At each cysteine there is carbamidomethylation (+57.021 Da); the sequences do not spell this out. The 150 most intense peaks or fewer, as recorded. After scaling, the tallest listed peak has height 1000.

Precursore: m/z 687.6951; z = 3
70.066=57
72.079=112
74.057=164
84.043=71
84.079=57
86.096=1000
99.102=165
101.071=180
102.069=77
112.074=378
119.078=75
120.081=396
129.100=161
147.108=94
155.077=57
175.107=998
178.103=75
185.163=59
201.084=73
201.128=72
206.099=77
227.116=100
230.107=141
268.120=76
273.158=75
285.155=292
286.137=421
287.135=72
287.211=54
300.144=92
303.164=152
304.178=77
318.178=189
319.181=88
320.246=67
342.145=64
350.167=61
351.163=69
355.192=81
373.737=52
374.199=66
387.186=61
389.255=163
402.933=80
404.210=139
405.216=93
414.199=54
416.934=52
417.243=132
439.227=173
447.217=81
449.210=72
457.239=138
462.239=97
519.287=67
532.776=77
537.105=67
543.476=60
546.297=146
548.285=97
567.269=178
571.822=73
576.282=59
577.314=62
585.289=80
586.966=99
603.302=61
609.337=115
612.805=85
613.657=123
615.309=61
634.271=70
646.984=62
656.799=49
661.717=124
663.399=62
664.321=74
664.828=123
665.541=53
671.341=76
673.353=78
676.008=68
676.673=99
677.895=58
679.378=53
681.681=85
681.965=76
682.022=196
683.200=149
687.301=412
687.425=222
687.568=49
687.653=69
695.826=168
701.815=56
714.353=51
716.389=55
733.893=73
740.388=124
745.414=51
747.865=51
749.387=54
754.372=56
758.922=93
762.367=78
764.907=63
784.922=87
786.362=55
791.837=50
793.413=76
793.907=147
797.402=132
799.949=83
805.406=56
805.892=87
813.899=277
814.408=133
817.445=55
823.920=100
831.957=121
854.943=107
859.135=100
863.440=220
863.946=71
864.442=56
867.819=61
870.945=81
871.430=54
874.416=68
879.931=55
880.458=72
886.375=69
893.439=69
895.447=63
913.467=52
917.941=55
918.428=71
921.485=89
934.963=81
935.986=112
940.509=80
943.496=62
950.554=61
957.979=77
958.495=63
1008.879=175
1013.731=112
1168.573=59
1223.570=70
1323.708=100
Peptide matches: unknown

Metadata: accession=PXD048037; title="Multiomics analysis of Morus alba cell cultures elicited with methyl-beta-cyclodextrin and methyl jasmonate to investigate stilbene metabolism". Sample origin: Morus alba. Cleaved with trypsin. Fragmentation by CID; spectra measured on 6550 iFunnel Q-TOF LC/MS.